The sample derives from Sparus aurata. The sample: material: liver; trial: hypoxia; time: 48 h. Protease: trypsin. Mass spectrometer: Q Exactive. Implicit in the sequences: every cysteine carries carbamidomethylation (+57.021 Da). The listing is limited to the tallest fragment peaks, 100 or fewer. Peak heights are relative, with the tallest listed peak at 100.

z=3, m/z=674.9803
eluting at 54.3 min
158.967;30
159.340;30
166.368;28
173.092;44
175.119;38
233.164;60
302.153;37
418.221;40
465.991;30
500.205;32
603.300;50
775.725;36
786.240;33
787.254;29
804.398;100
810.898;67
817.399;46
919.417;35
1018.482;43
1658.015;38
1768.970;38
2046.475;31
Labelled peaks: 173.092 a2, 175.119 y1, 418.221 y3, 500.205 b5, 603.300 int(PRPHD), 804.398 y7, 810.898 y14++, 919.417 y8, 1018.482 y9
Peptide candidates: {"EASDPRPHDVDGSLEGWR": 0.90}
Mods: none
Monoisotopic mass: 2021.9191 Da
Error: -0.0 ppm
Explained intensity: 49%
Protein match: F-actin-capping protein subunit alpha (CAPZA2, A0A671V8Q1)
Position in protein: 120-137
Organism: Sparus aurata
Observed mass: 2021.919 Da
Order not fixed by the main ion series: E1-D4, R6-D9, G12-E15, G16-W17